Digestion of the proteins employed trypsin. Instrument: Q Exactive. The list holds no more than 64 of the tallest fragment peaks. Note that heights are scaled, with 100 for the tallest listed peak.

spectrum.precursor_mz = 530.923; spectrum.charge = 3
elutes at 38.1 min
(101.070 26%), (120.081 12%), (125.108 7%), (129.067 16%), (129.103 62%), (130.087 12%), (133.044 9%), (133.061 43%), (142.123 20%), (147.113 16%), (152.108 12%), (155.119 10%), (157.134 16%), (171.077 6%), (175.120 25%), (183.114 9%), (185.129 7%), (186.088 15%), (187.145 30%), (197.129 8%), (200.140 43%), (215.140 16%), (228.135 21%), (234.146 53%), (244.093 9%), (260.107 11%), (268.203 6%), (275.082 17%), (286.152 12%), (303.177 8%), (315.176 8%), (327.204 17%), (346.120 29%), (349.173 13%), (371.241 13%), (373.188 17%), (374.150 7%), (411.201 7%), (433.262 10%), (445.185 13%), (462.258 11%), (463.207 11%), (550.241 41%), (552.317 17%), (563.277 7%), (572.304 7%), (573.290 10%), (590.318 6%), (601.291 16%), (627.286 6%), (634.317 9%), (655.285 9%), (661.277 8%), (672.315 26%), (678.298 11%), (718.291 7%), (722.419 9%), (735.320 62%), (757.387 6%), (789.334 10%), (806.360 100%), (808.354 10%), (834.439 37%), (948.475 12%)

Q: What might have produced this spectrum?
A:
1. NLVC[+57.0215]NAIAGQSC[+57.0215]QR (prob. 0.99)

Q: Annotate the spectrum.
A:
| m/z | ion |
|---|---|
| 101.070 | immonium Q |
| 133.044 | immonium C(cam) |
| 175.120 | y1 |
| 200.140 | a2 |
| 228.135 | b2 |
| 286.152 | y2-NH3 |
| 303.177 | y2 |
| 327.204 | b3 |
| 346.120 | int(C[+57.0215]NA) |
| 373.188 | int(LVC[+57.0215]) |
| 374.150 | int(VC[+57.0215]N) |
| 445.185 | int(VC[+57.0215]NA) |
| 463.207 | y3 |
| 550.241 | y4 |
| 655.285 | b6-NH3 |
| 661.277 | y5-NH3 |
| 672.315 | b6 |
| 678.298 | y5 |
| 718.291 | y6-NH3 |
| 735.320 | y6 |
| 789.334 | y7-NH3 |
| 806.360 | y7 |
Probably mixed in: LTDQGKNPFQLDSK (3+), giving y1 147.113, b2 215.140, y2 234.146, y3 349.173, y4 462.258, y5 590.318, b7 757.387, y7 834.439, y8 948.475